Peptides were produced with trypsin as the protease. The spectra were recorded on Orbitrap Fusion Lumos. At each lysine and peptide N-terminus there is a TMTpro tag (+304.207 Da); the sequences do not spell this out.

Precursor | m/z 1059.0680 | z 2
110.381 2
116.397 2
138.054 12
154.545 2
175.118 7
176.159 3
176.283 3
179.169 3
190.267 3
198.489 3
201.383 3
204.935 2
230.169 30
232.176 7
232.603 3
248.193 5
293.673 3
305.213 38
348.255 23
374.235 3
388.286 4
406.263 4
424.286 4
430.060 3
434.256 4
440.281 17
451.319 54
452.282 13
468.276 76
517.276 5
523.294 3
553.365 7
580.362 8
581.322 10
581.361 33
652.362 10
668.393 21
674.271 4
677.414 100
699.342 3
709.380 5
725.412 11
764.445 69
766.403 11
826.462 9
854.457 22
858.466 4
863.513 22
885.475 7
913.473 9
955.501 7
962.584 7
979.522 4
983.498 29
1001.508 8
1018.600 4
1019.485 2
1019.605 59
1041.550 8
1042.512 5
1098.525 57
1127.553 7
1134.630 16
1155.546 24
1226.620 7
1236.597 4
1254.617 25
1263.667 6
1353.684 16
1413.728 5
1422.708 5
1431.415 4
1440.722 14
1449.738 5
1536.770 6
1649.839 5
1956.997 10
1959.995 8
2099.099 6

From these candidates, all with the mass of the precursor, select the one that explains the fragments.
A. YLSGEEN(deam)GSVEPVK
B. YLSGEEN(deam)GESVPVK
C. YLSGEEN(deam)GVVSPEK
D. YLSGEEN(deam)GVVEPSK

C, peptide YLSGEEN(deam)GVVSPEK. In terms of matched b and y ions, the counts are 16 for A, 16 for B, 23 for C and 20 for D.

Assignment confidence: very strong
Peak assignments:
cleaved tag	305.21
a1+	440.28
y1+	451.32
b1+	468.28
a2+	553.37
y2+	580.36
b2+	581.36
b3+	668.39
y3+	677.41
b4+	725.41
y4+	764.45
a5+	826.46
b5+	854.46
y5+	863.51
a6+	955.50
y6+	962.58
b6+	983.50
y7+	1019.61
b7+	1098.53
a8+	1127.55
y8+	1134.63
b8+	1155.55
a9+	1226.62
b9-H2O+	1236.60
b9+	1254.62
y9+	1263.67
b10+	1353.68
b11-H2O+	1422.71
b11+	1440.72
y11+	1449.74
y12+	1536.77
y13+	1649.84